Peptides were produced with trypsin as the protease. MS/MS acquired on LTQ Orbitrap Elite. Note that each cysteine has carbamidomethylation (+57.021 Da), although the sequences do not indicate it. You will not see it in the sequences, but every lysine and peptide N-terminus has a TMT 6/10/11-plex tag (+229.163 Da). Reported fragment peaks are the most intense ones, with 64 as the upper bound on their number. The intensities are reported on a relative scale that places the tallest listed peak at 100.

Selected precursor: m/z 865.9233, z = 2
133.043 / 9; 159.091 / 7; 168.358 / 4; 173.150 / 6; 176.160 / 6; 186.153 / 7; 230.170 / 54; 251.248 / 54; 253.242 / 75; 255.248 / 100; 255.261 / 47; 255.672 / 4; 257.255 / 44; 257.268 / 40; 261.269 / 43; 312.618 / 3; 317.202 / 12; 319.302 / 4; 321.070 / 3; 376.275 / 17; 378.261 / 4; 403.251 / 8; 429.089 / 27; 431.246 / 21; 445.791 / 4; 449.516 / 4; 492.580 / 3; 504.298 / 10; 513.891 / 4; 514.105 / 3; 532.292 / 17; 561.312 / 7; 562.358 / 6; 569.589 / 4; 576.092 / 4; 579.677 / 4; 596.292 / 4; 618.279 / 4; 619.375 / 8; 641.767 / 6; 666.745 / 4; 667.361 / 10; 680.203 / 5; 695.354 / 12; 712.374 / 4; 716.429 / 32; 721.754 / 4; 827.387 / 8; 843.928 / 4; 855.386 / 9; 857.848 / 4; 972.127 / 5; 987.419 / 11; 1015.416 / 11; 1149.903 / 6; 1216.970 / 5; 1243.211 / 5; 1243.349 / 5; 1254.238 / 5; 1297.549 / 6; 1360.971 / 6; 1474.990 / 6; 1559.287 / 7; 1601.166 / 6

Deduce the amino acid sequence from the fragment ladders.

Neutral precursor mass: 1729.832 Da, from m/z 865.9233 at charge 2+.

Take water plus a proton (19.018) as the start and read the y series from the C-terminus:
y1 376.275: +357.257 = K(+229.16)
y2 562.358: +186.083 = W
y3 619.375: +57.017 = G
y4 716.429: +97.054 = P
End of the y ladder to MH+: 1014.41 = a gap that this step does not resolve

b series read N-terminus first; origin at a proton (1.007):
b1 317.202: +316.195 = S with the terminal +229.16
b2 431.246: +114.044 = N
b3 532.292: +101.046 = T
b4 695.354: +163.062 = Y
b5 855.386: +160.032 = C(+57.02)
b6 1015.416: +160.030 = C(+57.02)

The matching peptide is SNTYCCPGWK; 1729.832 Da is its calculated mass.

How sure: 0.99
Ion assignments:
- immonium C(cam), 133.043
- immonium W, 159.091
- tag ion, 230.170
- b1, 317.202
- y1, 376.275
- a2, 403.251
- b2, 431.246
- a3, 504.298
- b3, 532.292
- y2, 562.358
- y3, 619.375
- a4, 667.361
- b4, 695.354
- y4, 716.429
- a5, 827.387
- b5, 855.386
- a6, 987.419
- b6, 1015.416